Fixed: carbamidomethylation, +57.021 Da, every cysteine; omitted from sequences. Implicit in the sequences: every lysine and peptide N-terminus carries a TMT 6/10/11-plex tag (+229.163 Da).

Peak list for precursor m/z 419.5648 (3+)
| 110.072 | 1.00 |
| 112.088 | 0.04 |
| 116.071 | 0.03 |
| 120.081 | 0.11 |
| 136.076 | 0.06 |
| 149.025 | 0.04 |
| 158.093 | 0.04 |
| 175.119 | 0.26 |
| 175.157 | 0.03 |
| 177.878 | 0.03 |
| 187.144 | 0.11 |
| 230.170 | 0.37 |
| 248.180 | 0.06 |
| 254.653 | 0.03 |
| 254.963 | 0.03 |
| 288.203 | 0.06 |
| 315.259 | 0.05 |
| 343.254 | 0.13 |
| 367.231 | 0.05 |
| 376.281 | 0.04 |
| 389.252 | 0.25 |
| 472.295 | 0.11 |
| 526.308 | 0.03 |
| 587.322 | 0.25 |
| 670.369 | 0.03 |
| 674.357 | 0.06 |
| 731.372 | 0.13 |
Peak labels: 175.119 -> y(1) +R | 288.203 -> y(2) +L | 389.252 -> y(3) +T | 526.308 -> y(4) +H | 670.369 -> y(6) +SG | 343.254 -> b(1) +L | 472.295 -> b(2) +E | 587.322 -> b(3) +D | 674.357 -> b(4) +S | 731.372 -> b(5) +G | 158.093 -> y(1)-NH3 | 254.653 -> y(4)-H2O^2 | 315.259 -> a(1) | 110.072 -> imm. H | 112.088 -> imm. R-NH3 | 230.170 -> whole tag
Putative IDs:
#1 LEDSGHTLR (firm, 99%)
Formula: C50[13C]4H90N15[15N]O18
Theoretical neutral mass: 1255.6724 Da
Explained intensity: 83%
Protein match: Peroxiredoxin-4 (PRDX4, Q13162)
Protein's organism: Homo sapiens
Cleavage: one end was not made by the enzyme

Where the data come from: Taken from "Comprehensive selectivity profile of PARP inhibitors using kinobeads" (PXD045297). Sample organism: Homo sapiens. Protease for the digest: trypsin.